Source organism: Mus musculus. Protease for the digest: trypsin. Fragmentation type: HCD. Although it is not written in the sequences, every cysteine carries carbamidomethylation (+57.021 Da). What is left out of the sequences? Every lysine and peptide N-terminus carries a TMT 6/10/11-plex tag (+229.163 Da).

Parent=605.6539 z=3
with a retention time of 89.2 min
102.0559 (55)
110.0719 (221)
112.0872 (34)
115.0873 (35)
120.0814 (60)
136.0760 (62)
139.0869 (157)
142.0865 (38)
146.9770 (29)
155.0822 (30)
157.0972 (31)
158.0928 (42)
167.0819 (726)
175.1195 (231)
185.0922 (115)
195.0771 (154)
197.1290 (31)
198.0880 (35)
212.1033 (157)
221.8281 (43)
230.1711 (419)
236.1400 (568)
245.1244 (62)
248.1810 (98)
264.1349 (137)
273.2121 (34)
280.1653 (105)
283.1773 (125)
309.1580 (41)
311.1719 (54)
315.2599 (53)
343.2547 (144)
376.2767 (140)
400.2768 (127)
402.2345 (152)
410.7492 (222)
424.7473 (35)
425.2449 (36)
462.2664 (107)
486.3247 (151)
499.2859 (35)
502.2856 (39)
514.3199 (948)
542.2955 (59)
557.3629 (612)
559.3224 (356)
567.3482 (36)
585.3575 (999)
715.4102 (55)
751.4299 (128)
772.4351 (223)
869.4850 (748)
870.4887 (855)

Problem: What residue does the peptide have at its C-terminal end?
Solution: Arginine, written R.

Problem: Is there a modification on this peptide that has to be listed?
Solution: Yes. Present: phosphorylation on S6.

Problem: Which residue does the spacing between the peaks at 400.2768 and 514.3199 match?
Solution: Observed difference: 114.0431. Matching residue: asparagine (N). Residue mass: 114.0429.

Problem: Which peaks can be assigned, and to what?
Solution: 175.1195 y1 +R, 462.2664 y4 +SLS, 559.3224 y5 +P, 280.1653 y5²⁺, 715.4102 y7 +GV, 772.4351 y8 +G, 869.4850 y9 +P, 343.2547 b1 +L, 400.2768 b2 +G, 514.3199 b3 +N, 585.3575 b4 +A, 158.0928 y1-NH3, 245.1244 y2-NH3, 542.2955 y5-NH3, 567.3482 b4-H2O, 751.4299 b6-H3PO4, 315.2599 a1, 486.3247 a3, 557.3629 a4, 155.0822 internal PG, 157.0972 internal GV, 167.0819 internal PS-H2O, 185.0922 internal PS, 197.1290 internal VP, 212.1033 internal PGG, 309.1580 internal PPGG, 311.1719 internal PGGV, 112.0872 imm(R-NH3), 230.1711 intact tag

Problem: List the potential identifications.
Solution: LGNAPS[+79.9663]PPGGVPSLSR
Confidence: near certain, 99%
Other possibilities: nothing close

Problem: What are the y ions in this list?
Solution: y1, y4, y5, y7, y8 and y9.